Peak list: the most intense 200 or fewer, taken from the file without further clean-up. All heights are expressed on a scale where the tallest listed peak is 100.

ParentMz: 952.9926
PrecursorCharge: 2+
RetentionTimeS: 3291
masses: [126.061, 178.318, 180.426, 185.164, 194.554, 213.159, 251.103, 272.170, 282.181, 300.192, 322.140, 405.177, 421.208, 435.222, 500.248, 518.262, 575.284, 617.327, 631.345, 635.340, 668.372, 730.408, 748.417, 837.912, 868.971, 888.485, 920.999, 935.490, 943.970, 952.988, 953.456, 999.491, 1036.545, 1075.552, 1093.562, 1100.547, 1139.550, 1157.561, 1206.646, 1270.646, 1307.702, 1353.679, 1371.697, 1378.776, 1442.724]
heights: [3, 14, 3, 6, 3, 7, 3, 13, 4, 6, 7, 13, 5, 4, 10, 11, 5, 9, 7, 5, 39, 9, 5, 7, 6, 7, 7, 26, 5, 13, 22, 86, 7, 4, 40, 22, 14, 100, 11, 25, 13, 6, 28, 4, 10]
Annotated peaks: 1157.561 = y11 | 999.491 = y9 | 1093.562 = y11-CH4SO | 668.372 = y6 | 1371.697 = y13 | 935.490 = y9-CH4SO | 1270.646 = y12 | 1100.547 = y10 | 1139.550 = y11-H2O | 272.170 = y2 | 952.988 = parent^2 | 1307.702 = y13-CH4SO | 1206.646 = y12-CH4SO | 1442.724 = y14 | 500.248 = y9^2 | 617.327 = b6-H2O | 730.408 = b7-H2O | 888.485 = b9-H2O | 1036.545 = y10-CH4SO | 837.912 = y16-H2O^2 | 322.140 = internal SYA | 920.999 = parent-CH4SO^2 | 213.159 = b2 | 300.192 = b3 | 185.164 = a2 | 1353.679 = y13-H2O | 635.340 = b6 | 748.417 = b7 | 421.208 = internal VSYA | 282.181 = b3-H2O | 251.103 = internal SY
Assignment: LVSYATLGTPSM[Oxidation]PPTTPR [0.99]
Formula: C84H137N21O27S | Monoisotopic mass: 1903.9713 Da | Cleavages seen: 10 of 17 | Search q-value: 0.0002

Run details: Species in the dataset: Yarrowia lipolytica and Rhodotorula toruloides. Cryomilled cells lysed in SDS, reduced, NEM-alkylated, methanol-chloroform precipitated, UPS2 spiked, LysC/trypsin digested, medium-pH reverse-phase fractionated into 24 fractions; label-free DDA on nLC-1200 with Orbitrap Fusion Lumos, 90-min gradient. The sample: strain: IFO0880; material: cells; method: label-free data-dependent acquisition, Orbitrap Fusion Lumos. The protease here was trypsin. Fragmentation by HCD.